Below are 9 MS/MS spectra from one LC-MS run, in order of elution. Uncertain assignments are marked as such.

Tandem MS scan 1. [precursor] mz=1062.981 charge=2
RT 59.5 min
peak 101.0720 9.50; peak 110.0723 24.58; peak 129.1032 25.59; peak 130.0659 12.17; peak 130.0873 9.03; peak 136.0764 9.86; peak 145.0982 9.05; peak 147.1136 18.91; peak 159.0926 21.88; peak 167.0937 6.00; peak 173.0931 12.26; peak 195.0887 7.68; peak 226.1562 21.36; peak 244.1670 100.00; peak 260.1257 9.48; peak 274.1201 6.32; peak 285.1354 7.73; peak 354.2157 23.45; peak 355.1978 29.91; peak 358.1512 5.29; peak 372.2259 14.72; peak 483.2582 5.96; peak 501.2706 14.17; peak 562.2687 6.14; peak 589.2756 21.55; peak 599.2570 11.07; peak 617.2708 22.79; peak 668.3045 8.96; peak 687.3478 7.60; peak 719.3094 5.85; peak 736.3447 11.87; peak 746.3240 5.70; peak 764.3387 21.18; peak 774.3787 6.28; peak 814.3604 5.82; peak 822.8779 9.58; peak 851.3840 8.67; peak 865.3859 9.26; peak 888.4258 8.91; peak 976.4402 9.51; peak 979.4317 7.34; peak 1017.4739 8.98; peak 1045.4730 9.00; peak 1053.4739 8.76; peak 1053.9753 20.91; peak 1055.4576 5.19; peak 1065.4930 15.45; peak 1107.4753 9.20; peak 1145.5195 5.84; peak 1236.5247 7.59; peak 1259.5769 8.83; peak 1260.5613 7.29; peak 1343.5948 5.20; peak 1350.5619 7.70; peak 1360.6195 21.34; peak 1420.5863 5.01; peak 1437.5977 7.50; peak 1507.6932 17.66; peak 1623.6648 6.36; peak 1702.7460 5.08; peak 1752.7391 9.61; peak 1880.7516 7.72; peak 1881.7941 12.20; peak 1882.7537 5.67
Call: TASYGHFTNQENSWEQPK isolated at M+1
Chance of being right: 99%
Modified residues: none
Protein match: S-adenosylmethionine synthase (SAM2, A0A1D8PF68)
Organism: Candida albicans
Peak identities: 244.1670 is y2, 355.1978 is y3-NH3, 129.1032 is y1-H2O, 110.0723 is imm(H), 354.2157 is y3-H2O, 617.2708 is b6, 159.0926 is imm(W), 589.2756 is a6, 226.1562 is y2-H2O, 1360.6195 is y11, 764.3387 is b7, 1053.9753 is precursor-NH3++, 147.1136 is y1, 1507.6932 is y12, 372.2259 is y3, 501.2706 is y4, 173.0931 is b2, 736.3447 is a7, 599.2570 is b6-H2O, 136.0764 is imm(Y), 1752.7391 is b15, 822.8779 is y13++, 976.4402 is y16++, 101.0720 is imm(Q), 260.1257 is b3, 865.3859 is b8, 1107.4753 is b10, 145.0982 is a2, 130.0873 is y1-NH3, 1017.4739 is y8, 888.4258 is y7, 1259.5769 is y10, 1053.4739 is precursor-H2O++, 851.3840 is y14++, 285.1354 is int HF, 1350.5619 is b12, 195.0887 is int GH, 687.3478 is y5, 1236.5247 is b11, 1437.5977 is b13, 979.4317 is b9, 1623.6648 is b14, 274.1201 is int SW, 774.3787 is y6, 167.0937 is int GH-CO, 483.2582 is y4-H2O, 719.3094 is b13++, 1145.5195 is y9, 814.3604 is y13-NH3++, 746.3240 is b7-H2O, 358.1512 is int YGH, 1343.5948 is y11-NH3, 1420.5863 is b13-NH3

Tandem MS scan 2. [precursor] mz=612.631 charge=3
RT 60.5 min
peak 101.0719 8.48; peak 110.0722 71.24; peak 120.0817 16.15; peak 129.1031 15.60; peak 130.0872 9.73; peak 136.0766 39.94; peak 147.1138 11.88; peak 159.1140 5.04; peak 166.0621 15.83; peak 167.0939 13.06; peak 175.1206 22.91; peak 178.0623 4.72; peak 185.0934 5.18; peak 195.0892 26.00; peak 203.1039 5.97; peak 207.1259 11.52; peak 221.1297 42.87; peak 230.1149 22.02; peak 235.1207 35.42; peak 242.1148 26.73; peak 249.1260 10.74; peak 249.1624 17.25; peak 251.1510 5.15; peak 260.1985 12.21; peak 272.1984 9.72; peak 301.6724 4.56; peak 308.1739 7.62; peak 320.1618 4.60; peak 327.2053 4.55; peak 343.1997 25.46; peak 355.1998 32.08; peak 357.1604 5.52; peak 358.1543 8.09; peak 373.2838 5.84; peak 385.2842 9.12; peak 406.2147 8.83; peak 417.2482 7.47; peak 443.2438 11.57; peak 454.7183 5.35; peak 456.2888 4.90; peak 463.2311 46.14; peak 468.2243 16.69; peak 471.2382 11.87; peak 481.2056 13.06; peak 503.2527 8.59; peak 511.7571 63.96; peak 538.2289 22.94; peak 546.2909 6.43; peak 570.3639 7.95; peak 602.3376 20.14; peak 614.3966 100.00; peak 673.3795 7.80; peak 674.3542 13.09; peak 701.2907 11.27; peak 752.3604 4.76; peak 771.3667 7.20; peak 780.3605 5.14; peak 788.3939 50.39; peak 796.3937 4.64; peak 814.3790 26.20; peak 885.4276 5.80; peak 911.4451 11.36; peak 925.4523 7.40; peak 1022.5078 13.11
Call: LYGHLDDPHNQEIER
Chance of being right: 99%
Modified residues: none
Protein match: Aconitate hydratase, mitochondrial (ACO1, P82611)
Organism: Candida albicans
Peak identities: 110.0722 is imm(H), 511.7571 is y8++, 788.3939 is y6, 463.2311 is y7++, 136.0766 is imm(Y), 814.3790 is b7, 175.1206 is y1, 249.1624 is a2, 1022.5078 is y8, 674.3542 is y5, 481.2056 is int HLDD, 471.2382 is b4, 443.2438 is a4, 101.0719 is imm(Q), 358.1543 is int YGH, 308.1739 is int GHL, 417.2482 is y3, 925.4523 is y7, 771.3667 is y6-NH3, 546.2909 is y4, 454.7183 is y7-NH3++

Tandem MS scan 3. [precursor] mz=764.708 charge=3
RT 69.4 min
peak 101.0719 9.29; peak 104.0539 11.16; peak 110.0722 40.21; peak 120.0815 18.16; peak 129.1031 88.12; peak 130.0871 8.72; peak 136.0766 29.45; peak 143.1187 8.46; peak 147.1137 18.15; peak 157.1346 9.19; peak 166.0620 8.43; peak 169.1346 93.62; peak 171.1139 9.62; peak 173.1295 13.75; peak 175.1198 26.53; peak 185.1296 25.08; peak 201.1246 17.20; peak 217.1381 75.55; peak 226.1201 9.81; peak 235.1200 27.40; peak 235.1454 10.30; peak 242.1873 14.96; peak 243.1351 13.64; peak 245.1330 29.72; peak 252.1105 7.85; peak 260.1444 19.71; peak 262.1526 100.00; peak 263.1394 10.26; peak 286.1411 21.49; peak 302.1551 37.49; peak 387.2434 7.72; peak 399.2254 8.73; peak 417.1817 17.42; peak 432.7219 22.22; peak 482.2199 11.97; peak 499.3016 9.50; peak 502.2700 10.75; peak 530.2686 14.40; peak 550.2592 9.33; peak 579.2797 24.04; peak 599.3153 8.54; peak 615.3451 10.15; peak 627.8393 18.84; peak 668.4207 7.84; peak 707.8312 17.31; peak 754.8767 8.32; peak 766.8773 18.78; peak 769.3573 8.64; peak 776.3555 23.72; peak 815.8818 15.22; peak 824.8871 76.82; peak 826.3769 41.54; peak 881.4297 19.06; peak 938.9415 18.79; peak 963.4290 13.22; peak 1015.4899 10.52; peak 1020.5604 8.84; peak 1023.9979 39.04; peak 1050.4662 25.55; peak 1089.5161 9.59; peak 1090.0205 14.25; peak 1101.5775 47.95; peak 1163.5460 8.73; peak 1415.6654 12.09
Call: LMGLDLPHGGHLSHGYQTDSR isolated at M+1
Chance of being right: 99%
Modified residues: none
Protein match: Serine hydroxymethyltransferase, cytosolic (SHM2, O13426)
Organism: Candida albicans
Peak identities: 262.1526 is y2, 824.8871 is y15++, 217.1381 is a2, 826.3769 is y7, 110.0722 is imm(H), 1023.9979 is y19++, 302.1551 is b3, 245.1330 is b2, 136.0766 is imm(Y), 235.1200 is int PH, 175.1198 is y1, 1050.4662 is y9, 776.3555 is y14++, 286.1411 is int GLD, 881.4297 is y16++, 938.9415 is y17++, 417.1817 is int MGLD, 707.8312 is y13++, 201.1246 is int LS, 815.8818 is y15-H2O++, 530.2686 is b5, 1090.0205 is y20++ iso1, 173.1295 is int LS-CO, 963.4290 is y8, 482.2199 is y8++, 104.0539 is imm(M), 502.2700 is a5, 1015.4899 is b19++, 171.1139 is int GL, 1089.5161 is y20++, 101.0719 is imm(Q), 399.2254 is int GLDL, 1163.5460 is y10, 769.3573 is y6, 143.1187 is int GL-CO, 252.1105 is int HGG

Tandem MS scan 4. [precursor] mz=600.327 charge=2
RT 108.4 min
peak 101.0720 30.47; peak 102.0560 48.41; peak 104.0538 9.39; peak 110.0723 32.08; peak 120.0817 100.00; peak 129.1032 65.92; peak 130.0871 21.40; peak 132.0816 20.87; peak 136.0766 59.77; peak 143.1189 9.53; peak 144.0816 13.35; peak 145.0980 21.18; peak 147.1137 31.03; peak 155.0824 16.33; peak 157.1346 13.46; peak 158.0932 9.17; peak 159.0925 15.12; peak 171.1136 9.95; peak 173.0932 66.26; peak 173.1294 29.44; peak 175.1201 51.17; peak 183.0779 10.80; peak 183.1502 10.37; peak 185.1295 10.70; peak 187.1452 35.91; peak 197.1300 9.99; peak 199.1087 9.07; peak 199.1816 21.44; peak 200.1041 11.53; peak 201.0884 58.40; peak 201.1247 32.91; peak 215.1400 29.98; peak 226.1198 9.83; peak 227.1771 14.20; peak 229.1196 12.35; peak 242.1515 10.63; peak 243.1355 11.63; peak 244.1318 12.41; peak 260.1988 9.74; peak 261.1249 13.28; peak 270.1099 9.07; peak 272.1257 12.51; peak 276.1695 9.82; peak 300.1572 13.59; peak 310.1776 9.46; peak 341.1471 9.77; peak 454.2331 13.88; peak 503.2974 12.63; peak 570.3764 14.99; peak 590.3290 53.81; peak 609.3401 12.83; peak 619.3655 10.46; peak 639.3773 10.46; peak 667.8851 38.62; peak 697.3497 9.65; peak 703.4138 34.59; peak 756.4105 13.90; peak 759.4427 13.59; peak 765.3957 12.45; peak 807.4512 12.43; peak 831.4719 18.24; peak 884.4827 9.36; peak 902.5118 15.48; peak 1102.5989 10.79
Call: TAAFSLTMLSR isolated at M+2
Chance of being right: 40%
Peak identities: 120.0817 is imm(F), 173.0932 is b2, 175.1201 is y1, 145.0980 is a2, 155.0824 is b2-H2O, 807.4512 is y7, 244.1318 is b3, 226.1198 is b3-H2O, 104.0538 is imm(M), 158.0932 is y1-NH3

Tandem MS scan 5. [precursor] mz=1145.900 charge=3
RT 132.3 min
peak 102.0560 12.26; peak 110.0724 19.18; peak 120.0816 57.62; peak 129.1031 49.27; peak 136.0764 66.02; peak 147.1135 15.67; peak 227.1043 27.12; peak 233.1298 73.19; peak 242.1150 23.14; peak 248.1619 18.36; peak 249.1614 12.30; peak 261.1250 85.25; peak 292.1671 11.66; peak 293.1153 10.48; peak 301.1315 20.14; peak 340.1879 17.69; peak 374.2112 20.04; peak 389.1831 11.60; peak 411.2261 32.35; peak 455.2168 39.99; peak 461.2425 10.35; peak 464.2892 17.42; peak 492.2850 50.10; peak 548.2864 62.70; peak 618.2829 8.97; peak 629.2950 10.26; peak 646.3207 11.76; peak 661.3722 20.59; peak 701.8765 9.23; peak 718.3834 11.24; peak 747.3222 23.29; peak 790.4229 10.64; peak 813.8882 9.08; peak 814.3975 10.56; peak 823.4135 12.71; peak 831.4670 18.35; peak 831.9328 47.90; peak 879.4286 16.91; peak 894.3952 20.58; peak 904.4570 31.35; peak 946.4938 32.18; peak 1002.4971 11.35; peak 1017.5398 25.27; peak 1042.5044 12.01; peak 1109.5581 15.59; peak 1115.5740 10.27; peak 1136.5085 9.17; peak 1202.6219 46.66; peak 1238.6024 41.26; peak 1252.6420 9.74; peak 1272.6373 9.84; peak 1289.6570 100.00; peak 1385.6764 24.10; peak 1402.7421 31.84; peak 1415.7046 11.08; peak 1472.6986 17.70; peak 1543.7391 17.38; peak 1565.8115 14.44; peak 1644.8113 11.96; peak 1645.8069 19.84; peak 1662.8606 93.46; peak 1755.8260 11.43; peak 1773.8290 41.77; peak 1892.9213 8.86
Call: KYSLPELDYEFSATEPYISGQINEIHYTK
Chance of being right: 99%
Modified residues: none
Protein match: Superoxide dismutase [Mn], mitochondrial (SOD2, O13401)
Organism: Candida albicans
Peak identities: 1289.6570 is y11, 1662.8606 is y14, 261.1250 is int PY, 233.1298 is int PY-CO, 136.0764 is imm(Y), 548.2864 is y4, 120.0816 is imm(F), 492.2850 is b4, 129.1031 is y1-H2O, 831.9328 is y14++, 1202.6219 is y10, 1773.8290 is b15, 1238.6024 is b10, 455.2168 is int PELD, 411.2261 is y3, 946.4938 is b8, 1402.7421 is y12, 904.4570 is y7, 227.1043 is int PE, 1017.5398 is y8, 1385.6764 is b11, 747.3222 is int PELDYE, 661.3722 is y5, 301.1315 is int HY, 374.2112 is int PYI, 110.0724 is imm(H), 248.1619 is y2, 831.4670 is b7, 1472.6986 is b12, 340.1879 is int LPE, 464.2892 is a4, 1543.7391 is b13, 147.1135 is y1, 1109.5581 is b9, 1565.8115 is y13, 823.4135 is y14-NH3++, 102.0560 is imm(E), 646.3207 is int PYISGQ, 292.1671 is b2, 1755.8260 is b15-H2O, 718.3834 is b6, 293.1153 is int YE, 461.2425 is int YSLP, 1272.6373 is y11-NH3, 701.8765 is y12++, 813.8882 is b14-H2O++, 618.2829 is int PELDY

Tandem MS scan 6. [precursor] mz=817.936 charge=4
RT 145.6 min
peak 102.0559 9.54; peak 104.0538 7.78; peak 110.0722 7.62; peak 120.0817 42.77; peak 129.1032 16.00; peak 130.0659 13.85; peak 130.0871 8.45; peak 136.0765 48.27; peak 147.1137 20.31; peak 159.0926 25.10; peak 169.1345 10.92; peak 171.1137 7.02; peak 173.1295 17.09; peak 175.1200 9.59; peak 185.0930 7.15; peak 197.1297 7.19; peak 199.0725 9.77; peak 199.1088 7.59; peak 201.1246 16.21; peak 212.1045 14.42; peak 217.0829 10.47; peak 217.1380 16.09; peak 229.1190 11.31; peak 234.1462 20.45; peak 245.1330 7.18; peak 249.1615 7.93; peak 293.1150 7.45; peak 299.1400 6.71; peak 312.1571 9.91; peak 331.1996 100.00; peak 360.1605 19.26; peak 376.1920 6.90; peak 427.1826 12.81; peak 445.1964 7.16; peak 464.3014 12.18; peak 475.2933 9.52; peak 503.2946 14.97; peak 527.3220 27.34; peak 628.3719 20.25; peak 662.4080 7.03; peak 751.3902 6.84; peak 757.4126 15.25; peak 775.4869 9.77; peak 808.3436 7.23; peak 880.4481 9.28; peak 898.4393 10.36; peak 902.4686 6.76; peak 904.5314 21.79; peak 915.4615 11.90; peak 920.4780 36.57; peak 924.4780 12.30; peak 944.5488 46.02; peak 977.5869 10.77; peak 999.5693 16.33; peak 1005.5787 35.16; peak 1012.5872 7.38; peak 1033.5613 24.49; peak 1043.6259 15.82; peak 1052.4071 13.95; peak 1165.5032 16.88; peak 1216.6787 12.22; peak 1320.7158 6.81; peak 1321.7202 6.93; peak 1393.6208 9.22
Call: RPPLPTLETPNWSADTAVSSILYETPVPSK isolated at M+2
Chance of being right: 99%
Modified residues: none
Protein match: Acetolactate synthase regulatory subunit (ILV6, A0A1D8PLB7)
Organism: Candida albicans
Peak identities: 331.1996 is y3, 136.0765 is imm(Y), 920.4780 is y8, 1005.5787 is b9, 527.3220 is y5, 159.0926 is imm(W), 1033.5613 is y9, 904.5314 is b8, 234.1462 is y2, 147.1137 is y1, 628.3719 is y6, 173.1295 is int SI-CO, 201.1246 is int SI, 129.1032 is y1-H2O, 757.4126 is y7, 503.2946 is b9++, 212.1045 is int PN, 924.4780 is b17++, 1216.6787 is b11, 464.3014 is b4, 915.4615 is b17-H2O++, 169.1345 is int PV-CO, 977.5869 is a9, 217.0829 is int DT, 775.4869 is b7, 199.0725 is int DT-H2O, 102.0559 is imm(E), 880.4481 is b16-NH3++, 130.0871 is y1-NH3, 199.1088 is int PT, 293.1150 is int YE, 197.1297 is int PV, 185.0930 is int PS, 662.4080 is b6, 171.1137 is int AV, 1321.7202 is y12 iso1, 1320.7158 is y12, 902.4686 is y8-H2O

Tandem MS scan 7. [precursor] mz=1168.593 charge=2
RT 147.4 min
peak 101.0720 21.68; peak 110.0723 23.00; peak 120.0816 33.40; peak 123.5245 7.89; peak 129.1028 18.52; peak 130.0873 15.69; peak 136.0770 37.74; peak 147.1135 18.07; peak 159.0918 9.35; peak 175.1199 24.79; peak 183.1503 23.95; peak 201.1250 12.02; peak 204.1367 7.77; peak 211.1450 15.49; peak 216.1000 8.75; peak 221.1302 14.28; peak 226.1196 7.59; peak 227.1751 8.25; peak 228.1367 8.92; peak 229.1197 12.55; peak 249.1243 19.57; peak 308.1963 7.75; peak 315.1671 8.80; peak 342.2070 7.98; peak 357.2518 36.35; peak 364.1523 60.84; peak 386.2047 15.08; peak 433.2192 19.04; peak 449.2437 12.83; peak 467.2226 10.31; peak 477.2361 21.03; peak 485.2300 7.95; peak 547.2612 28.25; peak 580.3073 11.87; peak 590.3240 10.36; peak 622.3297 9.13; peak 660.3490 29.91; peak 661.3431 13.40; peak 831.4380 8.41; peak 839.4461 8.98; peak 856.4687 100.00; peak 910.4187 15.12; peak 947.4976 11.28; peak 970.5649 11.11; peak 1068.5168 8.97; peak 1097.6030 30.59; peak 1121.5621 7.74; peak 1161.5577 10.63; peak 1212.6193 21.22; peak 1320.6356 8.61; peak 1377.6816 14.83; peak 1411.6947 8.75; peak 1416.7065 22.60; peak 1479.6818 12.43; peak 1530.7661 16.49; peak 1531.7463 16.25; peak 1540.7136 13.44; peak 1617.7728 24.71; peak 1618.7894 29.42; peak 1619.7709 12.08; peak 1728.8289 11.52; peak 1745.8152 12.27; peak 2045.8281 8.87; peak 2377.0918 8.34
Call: TFDLLQSN[Deamidated]GFDQLPVLNNSGR
Chance of being right: 80%
Other contenders: TFDLLQSNGFDQLPVLNNSGR isolated at M+1 (prob. 10%)
Protein match: Cystathionine beta-synthase (CYS4, Q59T95)
Organism: Candida albicans
Peak identities for the first candidate: 856.4687 is y8, 364.1523 is b3, 120.0816 is imm(F), 1097.6030 is y10, 660.3490 is y6, 1618.7894 is y15, 547.2612 is y5, 175.1199 is y1, 183.1503 is int LP-CO, 1416.7065 is y13, 101.0720 is imm(Q), 1212.6193 is y11, 477.2361 is b4, 249.1243 is b2, 433.2192 is y4, 1531.7463 is y14, 211.1450 is int LP, 221.1302 is a2, 449.2437 is a4, 229.1197 is int DL, 201.1250 is int DL-CO, 1728.8289 is y16-H2O, 590.3240 is b5, 839.4461 is y8-NH3, 228.1367 is int LN, 216.1000 is int QS, 227.1751 is int LL, 342.2070 is int DLL

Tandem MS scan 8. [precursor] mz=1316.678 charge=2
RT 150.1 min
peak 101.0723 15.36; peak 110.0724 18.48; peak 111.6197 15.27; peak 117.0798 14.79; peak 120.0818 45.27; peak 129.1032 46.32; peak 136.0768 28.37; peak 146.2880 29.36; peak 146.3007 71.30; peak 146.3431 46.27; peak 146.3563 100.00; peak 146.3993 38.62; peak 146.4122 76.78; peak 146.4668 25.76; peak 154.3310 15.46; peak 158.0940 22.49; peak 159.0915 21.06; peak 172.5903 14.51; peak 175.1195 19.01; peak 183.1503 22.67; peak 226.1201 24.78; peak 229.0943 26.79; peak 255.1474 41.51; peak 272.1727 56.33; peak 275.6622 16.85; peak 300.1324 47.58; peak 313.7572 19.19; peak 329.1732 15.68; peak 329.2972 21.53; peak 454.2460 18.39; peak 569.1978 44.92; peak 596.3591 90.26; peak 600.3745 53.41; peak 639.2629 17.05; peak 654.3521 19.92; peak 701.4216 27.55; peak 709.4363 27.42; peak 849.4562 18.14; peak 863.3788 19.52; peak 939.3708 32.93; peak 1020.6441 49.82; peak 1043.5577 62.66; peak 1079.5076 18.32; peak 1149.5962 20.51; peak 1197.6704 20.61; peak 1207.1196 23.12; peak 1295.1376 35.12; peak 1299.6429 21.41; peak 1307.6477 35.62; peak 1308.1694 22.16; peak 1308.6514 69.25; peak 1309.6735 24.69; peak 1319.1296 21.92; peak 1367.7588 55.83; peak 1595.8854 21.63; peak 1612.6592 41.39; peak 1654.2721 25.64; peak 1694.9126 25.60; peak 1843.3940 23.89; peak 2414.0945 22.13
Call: GYNPDQIEEALTGSDVIVIPAGVPR + a sodium ion in place of a proton (+21.982 Da) (site open)
Chance of being right: 40%
Peak identities: 596.3591 is y6, 272.1727 is y2, 1020.6441 is y10, 569.1978 is b5, 255.1474 is y2-NH3, 1612.6592 is b15, 1307.6477 is precursor-H2O++, 939.3708 is b8, 136.0768 is imm(Y), 709.4363 is y7, 226.1201 is int PAG, 158.0940 is y1-NH3, 1308.1694 is precursor-NH3++, 1149.5962 is y22++, 175.1195 is y1, 101.0723 is imm(Q)

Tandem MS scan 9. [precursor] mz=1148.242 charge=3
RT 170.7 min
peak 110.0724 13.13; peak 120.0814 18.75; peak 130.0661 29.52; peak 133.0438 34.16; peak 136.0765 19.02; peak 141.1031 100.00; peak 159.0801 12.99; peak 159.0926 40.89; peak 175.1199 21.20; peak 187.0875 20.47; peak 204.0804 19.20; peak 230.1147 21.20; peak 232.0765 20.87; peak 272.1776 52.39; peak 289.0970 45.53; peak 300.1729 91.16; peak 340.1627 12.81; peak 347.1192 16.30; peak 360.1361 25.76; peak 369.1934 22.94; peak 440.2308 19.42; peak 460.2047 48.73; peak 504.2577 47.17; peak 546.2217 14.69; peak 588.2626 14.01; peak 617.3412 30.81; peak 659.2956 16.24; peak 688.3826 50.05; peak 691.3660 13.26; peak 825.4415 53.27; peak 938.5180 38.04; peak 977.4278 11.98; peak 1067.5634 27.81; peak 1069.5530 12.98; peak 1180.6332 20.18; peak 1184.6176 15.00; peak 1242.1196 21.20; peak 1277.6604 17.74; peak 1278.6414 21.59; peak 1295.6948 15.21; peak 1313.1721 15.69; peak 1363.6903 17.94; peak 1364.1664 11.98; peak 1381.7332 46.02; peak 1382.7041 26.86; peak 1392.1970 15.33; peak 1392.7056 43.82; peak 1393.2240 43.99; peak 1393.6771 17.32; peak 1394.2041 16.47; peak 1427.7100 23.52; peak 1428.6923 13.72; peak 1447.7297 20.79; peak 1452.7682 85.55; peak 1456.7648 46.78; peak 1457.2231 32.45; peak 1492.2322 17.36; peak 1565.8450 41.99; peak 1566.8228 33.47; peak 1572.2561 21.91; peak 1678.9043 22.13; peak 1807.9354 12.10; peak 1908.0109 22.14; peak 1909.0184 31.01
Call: IWC[Carbamidomethyl]AGAGTAADTEMVTQLIASNLELHALSQNR isolated at M+1
Chance of being right: 99%
Modified residues: carbamidomethylation on C3
Protein match: proteasome endopeptidase complex (PUP1, A0A1D8PU67)
Organism: Candida albicans
Peak identities: 300.1729 is b2, 1452.7682 is y13, 825.4415 is y7, 272.1776 is a2, 688.3826 is y6, 460.2047 is b3, 504.2577 is y4, 1381.7332 is y12, 289.0970 is int C[Carbamidomethyl]AG, 1392.7056 is y26++ iso1, 1565.8450 is y14, 159.0926 is imm(W), 938.5180 is y8, 133.0438 is imm(C(cam)), 1909.0184 is y17 iso1, 617.3412 is y5, 1067.5634 is y9, 360.1361 is int C[Carbamidomethyl]AGA, 1427.7100 is y27++, 1908.0109 is y17, 1678.9043 is y15, 175.1199 is y1, 230.1147 is int TQ, 1242.1196 is y22++, 232.0765 is int C[Carbamidomethyl]A, 1447.7297 is y28-NH3++, 1180.6332 is y10, 204.0804 is int C[Carbamidomethyl]A-CO, 1363.6903 is y25++, 1277.6604 is y23++, 347.1192 is int WC[Carbamidomethyl], 659.2956 is b6, 1313.1721 is y24++, 1392.1970 is y26++, 1184.6176 is y21++, 588.2626 is b5, 691.3660 is y12++, 110.0724 is imm(H), 1069.5530 is y19++

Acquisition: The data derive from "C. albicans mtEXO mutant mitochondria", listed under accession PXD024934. The sample derives from Candida albicans. Isolated mitochondria; filter-aided sample preparation with trypsin digestion on 30 kDa spin filters; LC-MS/MS on an LTQ Orbitrap Elite. Sample details: material: isolated mitochondria; extract: FASP trypsin digest. Proteolysis was carried out with trypsin. Acquisition: HCD on LTQ Orbitrap Elite.